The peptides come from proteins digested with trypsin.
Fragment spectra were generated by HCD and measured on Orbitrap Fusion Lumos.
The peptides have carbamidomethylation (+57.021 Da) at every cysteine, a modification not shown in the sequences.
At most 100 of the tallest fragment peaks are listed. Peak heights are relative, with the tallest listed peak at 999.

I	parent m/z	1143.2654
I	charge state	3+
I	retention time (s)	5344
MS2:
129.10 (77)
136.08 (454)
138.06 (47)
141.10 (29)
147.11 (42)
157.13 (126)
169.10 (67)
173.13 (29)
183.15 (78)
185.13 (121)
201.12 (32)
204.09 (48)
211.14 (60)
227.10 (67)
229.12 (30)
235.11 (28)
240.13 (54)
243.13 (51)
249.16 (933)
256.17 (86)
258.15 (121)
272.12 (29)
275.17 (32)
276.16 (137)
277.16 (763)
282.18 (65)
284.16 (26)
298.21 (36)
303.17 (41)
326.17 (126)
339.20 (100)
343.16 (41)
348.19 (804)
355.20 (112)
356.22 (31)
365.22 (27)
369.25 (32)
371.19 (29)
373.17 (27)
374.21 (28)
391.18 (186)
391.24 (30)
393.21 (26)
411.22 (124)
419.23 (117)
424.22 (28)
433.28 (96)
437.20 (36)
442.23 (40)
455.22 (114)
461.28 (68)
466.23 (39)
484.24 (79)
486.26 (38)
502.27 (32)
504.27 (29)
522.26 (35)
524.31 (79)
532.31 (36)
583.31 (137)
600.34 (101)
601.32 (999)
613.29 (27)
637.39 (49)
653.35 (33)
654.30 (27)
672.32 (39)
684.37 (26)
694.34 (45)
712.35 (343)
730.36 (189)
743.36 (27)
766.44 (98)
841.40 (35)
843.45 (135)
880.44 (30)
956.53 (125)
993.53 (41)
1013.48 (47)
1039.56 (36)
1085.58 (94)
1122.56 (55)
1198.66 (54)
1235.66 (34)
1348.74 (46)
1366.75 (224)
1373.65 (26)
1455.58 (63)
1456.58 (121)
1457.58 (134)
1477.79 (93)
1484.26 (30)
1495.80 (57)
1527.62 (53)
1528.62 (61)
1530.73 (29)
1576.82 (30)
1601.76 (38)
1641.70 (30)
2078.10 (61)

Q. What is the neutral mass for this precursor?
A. Taking the proton mass 1.00728 off the m/z and then multiplying by 3 gives 3426.774 Da.

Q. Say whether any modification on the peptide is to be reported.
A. Yes, as follows: deamidation on Q30.

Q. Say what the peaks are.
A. 147.11 is y1 +K, 276.16 is y2 +Q(deam), 391.18 is y3 +D, 504.27 is y4 +I, 601.32 is y5 +P, 730.36 is y6 +E, 843.45 is y7 +L, 956.53 is y8 +L, 1085.58 is y9 +E, 1198.66 is y10 +L, 1366.75 is y12 +PA, 1495.80 is y13 +E, 2078.10 is y18, 1039.56 is y18(2+), 1484.26 is y27(2+), 277.16 is b2 +YI, 348.19 is b3 +A, 461.28 is b4 +I, 532.31 is b5 +A, 1576.82 is b29(2+), 129.10 is y1-H2O, 258.15 is y2-H2O, 373.17 is y3-H2O, 486.26 is y4-H2O, 583.31 is y5-H2O, 712.35 is y6-H2O, 1348.74 is y12-H2O, 1477.79 is y13-H2O, 249.16 is a2, 433.28 is a4, 141.10 is int. PA-CO, 157.13 is int. IA-CO, 169.10 is int. PA, 173.13 is int. TV-CO, 183.15 is int. PI-CO, 185.13 is int. IA, 201.12 is int. TV, 211.14 is int. PI, 227.10 is int. EP, 229.12 is int. VE, 243.13 is int. LE, 256.17 is int. AIA, 282.18 is int. PAL, 298.21 is int. IAI, 326.17 is int. VEP, 355.20 is int. PEK, 356.22 is int. LEL, 369.25 is int. IAIA, 411.22 is int. EPAL, 455.22 is int. EVEP, 484.24 is int. EPEK, 524.31 is int. PALEL, 637.39 is int. PALELL, 136.08 is imm. Y

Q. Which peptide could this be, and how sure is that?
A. YIAIASTTVETAEPEKEVEPALELLEPIDQ(deam)K
Confidence in the match: 99%
Next best: n/a

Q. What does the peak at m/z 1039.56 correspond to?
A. m/z 1039.56 represents y18(2+), namely the last 18 residues (PEKEVEPALELLEPIDQK), charge 2+.

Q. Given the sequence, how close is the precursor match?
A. Against the calculated m/z of 1143.2588, the error is +5.8 ppm.

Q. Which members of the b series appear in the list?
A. b2, b3, b4, b5 and b29.